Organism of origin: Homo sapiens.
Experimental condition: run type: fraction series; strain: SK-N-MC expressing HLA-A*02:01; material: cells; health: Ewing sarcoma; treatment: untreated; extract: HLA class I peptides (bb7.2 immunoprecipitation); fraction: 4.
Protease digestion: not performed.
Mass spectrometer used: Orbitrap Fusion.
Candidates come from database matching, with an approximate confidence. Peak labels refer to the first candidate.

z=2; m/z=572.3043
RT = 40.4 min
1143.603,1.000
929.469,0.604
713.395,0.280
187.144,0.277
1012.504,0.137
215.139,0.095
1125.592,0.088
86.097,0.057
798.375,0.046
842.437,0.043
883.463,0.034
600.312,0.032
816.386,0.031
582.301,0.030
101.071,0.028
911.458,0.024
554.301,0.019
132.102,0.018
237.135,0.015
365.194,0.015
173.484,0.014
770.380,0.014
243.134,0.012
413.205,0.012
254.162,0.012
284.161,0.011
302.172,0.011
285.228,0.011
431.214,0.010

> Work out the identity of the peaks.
[(132.102, "y1"), (713.395, "y6"), (842.437, "y7"), (929.469, "y8"), (215.139, "b2"), (302.172, "b3"), (431.214, "b4"), (883.463, "b8"), (1012.504, "b9"), (243.134, "y2-H2O"), (911.458, "y8-H2O"), (284.161, "b3-H2O"), (413.205, "b4-H2O"), (187.144, "a2"), (1143.603, "parent"), (254.162, "int. PR"), (582.301, "int. PRQAE"), (86.097, "immonium L/I"), (101.071, "immonium Q")]

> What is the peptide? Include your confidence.
TLSEPRQAEI, 99%

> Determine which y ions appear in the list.
y1, y6, y7 and y8.